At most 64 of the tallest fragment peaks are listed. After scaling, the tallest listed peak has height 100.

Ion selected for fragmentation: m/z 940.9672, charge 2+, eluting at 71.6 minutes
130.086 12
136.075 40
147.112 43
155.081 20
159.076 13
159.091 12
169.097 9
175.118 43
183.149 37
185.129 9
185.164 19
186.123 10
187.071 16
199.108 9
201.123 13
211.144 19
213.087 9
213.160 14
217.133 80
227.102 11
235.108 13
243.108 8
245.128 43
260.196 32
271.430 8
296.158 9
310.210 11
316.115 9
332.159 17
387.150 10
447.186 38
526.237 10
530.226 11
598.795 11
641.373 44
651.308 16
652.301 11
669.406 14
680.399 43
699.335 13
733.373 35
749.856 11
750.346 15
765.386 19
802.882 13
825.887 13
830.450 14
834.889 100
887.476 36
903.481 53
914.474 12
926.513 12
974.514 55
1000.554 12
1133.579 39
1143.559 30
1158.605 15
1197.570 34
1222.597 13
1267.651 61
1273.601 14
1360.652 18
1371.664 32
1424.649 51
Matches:
1) VLPFSDTM[Oxidation]AGLTNEELK | 99%
Mods: oxidation on M8 | Formula: C82H133N19O29S | Matched intensity: 36% | Bonds covered: 9 of 16 | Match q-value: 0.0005 | From protein: Vesicle-fusing ATPase (PANT1444_LOCUS8166, A0A7S0EJ99) | Observed mass: 1879.920 Da | Order taken from the database: V1-L2, S5-D6, T7-M8, G10-L11, T12-E15
Ions assigned: 130.086: y1-17; 147.112: y1; 185.164: a2; 213.160: b2; 260.196: y2; 310.210: b3; 332.159: internal PFS; 447.186: internal PFSD; 733.373: y6; 825.887: y15-18^2; 834.889: y15^2; 903.481: y8; 974.514: y9; 1158.605: y11-64; 1222.597: y11; 1360.652: y13-64; 1424.649: y13

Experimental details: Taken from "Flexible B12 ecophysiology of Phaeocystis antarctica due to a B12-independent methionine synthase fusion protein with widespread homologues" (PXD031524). Organism of origin: Phaeocystis antarctica. Protein cleavage by trypsin. Mass spectrometer: Q Exactive.